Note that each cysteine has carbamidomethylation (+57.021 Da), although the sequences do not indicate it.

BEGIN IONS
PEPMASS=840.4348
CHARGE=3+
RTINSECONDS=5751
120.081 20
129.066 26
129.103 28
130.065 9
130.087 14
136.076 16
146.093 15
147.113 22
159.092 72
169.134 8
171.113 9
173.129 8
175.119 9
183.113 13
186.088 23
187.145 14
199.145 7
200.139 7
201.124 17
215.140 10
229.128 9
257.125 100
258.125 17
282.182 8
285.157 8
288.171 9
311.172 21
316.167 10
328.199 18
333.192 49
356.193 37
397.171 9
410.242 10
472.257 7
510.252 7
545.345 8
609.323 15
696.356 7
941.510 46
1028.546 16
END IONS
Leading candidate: AGQVVTIWAAGAGATHSPPSDLVWK, 0.90
Error: -5.7 ppm
Bonds covered: 8 of 24
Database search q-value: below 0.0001
Taxon: Felis catus
Measured neutral mass: 2518.283 Da
Marked peaks: y(1) = 147.113; y(2) = 333.192; y(4) = 545.345; y(8) = 941.510; y(9) = 1028.546; b(2) = 129.066; b(3) = 257.125; b(4) = 356.193; y(1)-18 = 129.103; y(1)-17 = 130.087; y(2)-17 = 316.167; a(3) = 229.128; a(4) = 328.199; int. VT-28 = 173.129; int. VT-18 = 183.113; int. GQ = 186.088; int. TI-28 = 187.145; int. VV = 199.145; int. VT = 201.124; int. TI = 215.140; int. WA = 258.125; int. GQV = 285.157; int. PPSD = 397.171; int. TIWA = 472.257; int. PPSDL = 510.252; int. PPSDLV = 609.323; Imm-W = 159.092

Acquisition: The sample under study is from Felis catus. Sample conditions: material: brain tissue; health: healthy. Digest: trypsin. MS2 spectra: HCD, acquired on Q Exactive HF.